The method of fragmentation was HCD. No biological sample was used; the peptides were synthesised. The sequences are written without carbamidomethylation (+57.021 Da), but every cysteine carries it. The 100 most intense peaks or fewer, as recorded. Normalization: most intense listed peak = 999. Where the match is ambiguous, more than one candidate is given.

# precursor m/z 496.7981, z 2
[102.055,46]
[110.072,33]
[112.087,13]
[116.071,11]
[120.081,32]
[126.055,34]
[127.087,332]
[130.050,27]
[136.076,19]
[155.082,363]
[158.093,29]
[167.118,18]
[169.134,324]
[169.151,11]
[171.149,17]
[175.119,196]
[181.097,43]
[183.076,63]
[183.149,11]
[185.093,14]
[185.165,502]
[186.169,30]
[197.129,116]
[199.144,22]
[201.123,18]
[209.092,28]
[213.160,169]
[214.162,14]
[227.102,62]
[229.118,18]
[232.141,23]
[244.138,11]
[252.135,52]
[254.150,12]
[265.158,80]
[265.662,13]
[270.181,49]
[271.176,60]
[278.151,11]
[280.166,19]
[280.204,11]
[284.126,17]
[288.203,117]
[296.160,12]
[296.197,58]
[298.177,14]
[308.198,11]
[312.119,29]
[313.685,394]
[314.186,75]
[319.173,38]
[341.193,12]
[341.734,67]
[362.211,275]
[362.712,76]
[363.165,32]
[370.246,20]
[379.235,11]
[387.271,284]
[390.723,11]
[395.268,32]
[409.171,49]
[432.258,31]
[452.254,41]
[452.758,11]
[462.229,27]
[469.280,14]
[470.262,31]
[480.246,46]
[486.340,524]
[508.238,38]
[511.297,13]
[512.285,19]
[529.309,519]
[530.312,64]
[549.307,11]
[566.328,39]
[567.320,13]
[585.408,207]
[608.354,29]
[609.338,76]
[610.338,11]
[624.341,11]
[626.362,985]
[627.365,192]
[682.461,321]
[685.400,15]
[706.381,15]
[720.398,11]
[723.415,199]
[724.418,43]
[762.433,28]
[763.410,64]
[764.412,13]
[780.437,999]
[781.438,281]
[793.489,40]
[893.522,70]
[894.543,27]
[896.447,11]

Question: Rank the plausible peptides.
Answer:
#1 VLGPPPLSGR, 0.99

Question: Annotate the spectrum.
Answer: 112.087 (imm R-17) | 127.087 (internal GP-28) | 155.082 (internal GP) | 158.093 (y1-17) | 175.119 (y1) | 185.165 (a2) | 186.169 (a2 13C) | 201.123 (internal LS) | 213.160 (b2) | 214.162 (b2 13C) | 232.141 (y2) | 252.135 (internal GPP) | 265.158 (y5(2+)) | 265.662 (y5(2+) 13C) | 270.181 (b3) | 280.166 (internal PLS-18) | 298.177 (internal PLS) | 308.198 (internal PPL) | 313.685 (y6(2+)) | 314.186 (y6(2+) 13C) | 319.173 (y3) | 362.211 (y7(2+)) | 362.712 (y7(2+) 13C) | 390.723 (y8(2+)) | 432.258 (y4) | 511.297 (y5-18) | 512.285 (y5-17) | 529.309 (y5) | 530.312 (y5 13C) | 549.307 (internal PPPLSG) | 608.354 (y6-18) | 609.338 (y6-17) | 610.338 (y6-17 13C) | 626.362 (y6) | 627.365 (y6 13C) | 723.415 (y7) | 724.418 (y7 13C) | 762.433 (y8-18) | 763.410 (y8-17) | 764.412 (y8-17 13C) | 780.437 (y8) | 781.438 (y8 13C) | 893.522 (y9)

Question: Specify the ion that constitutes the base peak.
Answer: The signal at m/z 780.437 corresponds to y8, namely the last 8 residues (GPPPLSGR), charge 1+.

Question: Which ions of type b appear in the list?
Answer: b2 and b3.

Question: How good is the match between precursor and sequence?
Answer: Using the theoretical m/z of 496.7980, one obtains an error of +0.2 ppm.